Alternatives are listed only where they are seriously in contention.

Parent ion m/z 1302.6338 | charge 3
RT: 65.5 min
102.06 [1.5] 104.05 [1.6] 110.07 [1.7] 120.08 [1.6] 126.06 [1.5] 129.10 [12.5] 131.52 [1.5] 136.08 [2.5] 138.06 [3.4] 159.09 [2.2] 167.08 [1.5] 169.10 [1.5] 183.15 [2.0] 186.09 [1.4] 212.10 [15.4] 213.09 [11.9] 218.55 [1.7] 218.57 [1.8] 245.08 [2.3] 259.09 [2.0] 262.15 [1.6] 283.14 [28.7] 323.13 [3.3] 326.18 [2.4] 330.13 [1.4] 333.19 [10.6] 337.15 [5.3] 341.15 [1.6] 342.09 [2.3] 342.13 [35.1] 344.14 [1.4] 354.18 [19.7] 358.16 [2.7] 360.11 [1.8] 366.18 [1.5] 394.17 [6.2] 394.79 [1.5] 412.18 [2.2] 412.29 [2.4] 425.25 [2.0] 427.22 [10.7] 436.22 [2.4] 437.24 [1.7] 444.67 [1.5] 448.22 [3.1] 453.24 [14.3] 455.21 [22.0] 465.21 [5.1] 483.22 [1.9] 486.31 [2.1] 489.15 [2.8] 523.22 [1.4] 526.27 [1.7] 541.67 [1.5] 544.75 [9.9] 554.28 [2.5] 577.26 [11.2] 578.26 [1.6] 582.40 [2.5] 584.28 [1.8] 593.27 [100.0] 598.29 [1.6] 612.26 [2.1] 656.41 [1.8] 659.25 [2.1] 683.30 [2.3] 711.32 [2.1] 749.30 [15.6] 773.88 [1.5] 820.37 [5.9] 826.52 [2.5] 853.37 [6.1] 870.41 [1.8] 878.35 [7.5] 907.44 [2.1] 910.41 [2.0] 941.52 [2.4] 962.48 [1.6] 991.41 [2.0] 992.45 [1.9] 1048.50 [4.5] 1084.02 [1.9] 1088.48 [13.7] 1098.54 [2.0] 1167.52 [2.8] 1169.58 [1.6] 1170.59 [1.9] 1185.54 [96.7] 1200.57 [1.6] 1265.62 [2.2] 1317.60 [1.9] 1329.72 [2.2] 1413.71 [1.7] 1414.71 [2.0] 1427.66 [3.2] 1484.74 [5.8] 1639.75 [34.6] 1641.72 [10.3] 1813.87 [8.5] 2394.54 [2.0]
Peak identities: immonium E = 102.06; immonium M = 104.05; int. NA = 186.09; int. PN = 212.10; int. PD = 213.09; int. DE = 245.08; int. EE = 259.09; y2 = 262.15; int. PNA = 283.14; int. EPN-18 = 323.13; int. AEE = 330.13; y3 = 333.19; int. EPN = 341.15; int. DED-18 = 342.09; int. PDE = 342.13; int. DEV = 344.14; int. PNAA = 354.18; int. IDE = 358.16; int. DED = 360.11; int. EPNA = 412.18; int. IKLG = 412.29; int. EIPP = 437.24; y4 = 448.22; int. PNAAV = 453.24; int. PDEI = 455.21; b4 = 486.31; int. DEDE = 489.15; y10(2+) = 544.75; y5 = 577.26; y11-18(2+) = 584.28; y11(2+) = 593.27; b6 = 656.41; y7 = 749.30; y15(2+) = 820.37; b8 = 826.52; y8 = 878.35; b17(2+) = 907.44; y9 = 991.41; b20(2+) = 1048.50; b21(2+) = 1084.02; y10 = 1088.48; y11-18 = 1167.52; y11 = 1185.54; b13 = 1413.71; b13 isotope = 1414.71; y13 = 1427.66; b14 = 1484.74; y15 = 1639.75; b17 = 1813.87
Top hit: MIKLGLGIDEDEVAAEEPNAAVPDEIPPLEGDEDASR isolated at M+1
How sure: very likely
Competing matches: -
Calculated mass: 3903.8572 Da
Bond coverage: 19 of 36
Protein: Heat shock protein HSP 90-beta (HSP90AB1, P08238)
Neutral mass: 3904.880 Da (M+1 peak)
Order not fixed by the main ion series: M1-L4, G5-L6, G7-I8, D9-V13, A15-E17, P18-A20, P23-D24, E25-I26, G31-D32, S36-R37

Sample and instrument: Organism(s): Homo sapiens. Sample details: strain: MCF-7; material: cell lysate; method: SILAC, Q Exactive; silac pair: MCF-7 vs MCF-7 control. The proteins were cleaved with trypsin. Fragment ions were generated by HCD.